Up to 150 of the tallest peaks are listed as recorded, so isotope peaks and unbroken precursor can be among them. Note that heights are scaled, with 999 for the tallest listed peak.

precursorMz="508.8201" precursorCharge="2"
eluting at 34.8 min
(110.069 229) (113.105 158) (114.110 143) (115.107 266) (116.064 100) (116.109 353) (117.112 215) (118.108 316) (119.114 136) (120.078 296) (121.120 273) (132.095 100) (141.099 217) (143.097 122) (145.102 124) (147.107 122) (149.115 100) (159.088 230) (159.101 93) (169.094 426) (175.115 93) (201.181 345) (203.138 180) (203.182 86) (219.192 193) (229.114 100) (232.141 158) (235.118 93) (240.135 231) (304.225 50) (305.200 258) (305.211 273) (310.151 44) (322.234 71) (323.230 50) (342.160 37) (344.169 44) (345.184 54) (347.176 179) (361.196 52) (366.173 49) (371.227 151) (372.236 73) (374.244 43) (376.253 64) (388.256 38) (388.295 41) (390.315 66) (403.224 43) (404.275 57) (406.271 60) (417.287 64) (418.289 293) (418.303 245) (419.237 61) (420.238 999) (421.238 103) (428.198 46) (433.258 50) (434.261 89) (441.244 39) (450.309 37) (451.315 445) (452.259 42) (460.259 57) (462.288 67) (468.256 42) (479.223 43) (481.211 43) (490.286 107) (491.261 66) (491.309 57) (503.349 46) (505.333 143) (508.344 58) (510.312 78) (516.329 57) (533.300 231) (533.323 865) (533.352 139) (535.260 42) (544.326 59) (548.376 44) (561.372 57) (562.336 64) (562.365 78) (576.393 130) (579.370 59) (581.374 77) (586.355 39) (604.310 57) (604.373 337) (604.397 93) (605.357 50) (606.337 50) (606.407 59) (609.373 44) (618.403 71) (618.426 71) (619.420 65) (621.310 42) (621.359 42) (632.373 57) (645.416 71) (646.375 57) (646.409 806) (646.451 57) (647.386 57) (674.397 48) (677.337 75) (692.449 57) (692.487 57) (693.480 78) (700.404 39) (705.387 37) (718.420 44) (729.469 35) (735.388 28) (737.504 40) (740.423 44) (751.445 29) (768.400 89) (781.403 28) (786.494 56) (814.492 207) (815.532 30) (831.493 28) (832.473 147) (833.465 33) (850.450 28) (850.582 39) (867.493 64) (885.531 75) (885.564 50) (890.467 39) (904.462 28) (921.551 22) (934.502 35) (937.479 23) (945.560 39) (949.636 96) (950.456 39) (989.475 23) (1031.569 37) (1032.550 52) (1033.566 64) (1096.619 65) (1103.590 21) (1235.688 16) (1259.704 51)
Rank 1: [+304.2054]-DIIPAAL (confidence 85%); else [+304.2054]-DLIPAAI (confidence 10%)
Mass alone cannot separate the I and L versions.
Mods: an iTRAQ 8-plex tag on the N-terminus | Chemical formula: C40[13C]7H81N10[15N]O13 | Error: +3.5 ppm | Intensity explained: 36% | Measured neutral mass: 1015.626 Da
Assignments for the leading candidate: b1 at 420.238; b2 at 533.323; b3 at 646.409; tag reporter at 116.109; tag reporter at 118.108; tag reporter at 121.120; intact tag at 305.211; tag reporter at 115.107; int(PAA) at 240.135; tag reporter at 117.112; b5 at 814.492; y2 at 203.138; tag reporter at 113.105; y4 at 371.227; a2 at 505.333; tag reporter at 114.110; tag reporter at 119.114; b1 13C at 421.238; b6 at 885.531; a3 at 618.403; a5 at 786.494

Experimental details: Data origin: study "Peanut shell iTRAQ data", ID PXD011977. organism=Arachis hypogaea. Sample conditions: run type: fraction series; material: shell; extract: high-pH reversed-phase peptide fraction; itraq channels: mixed treatment conditions. Peptides were generated by digestion with trypsin. The instrument used was TripleTOF 5600.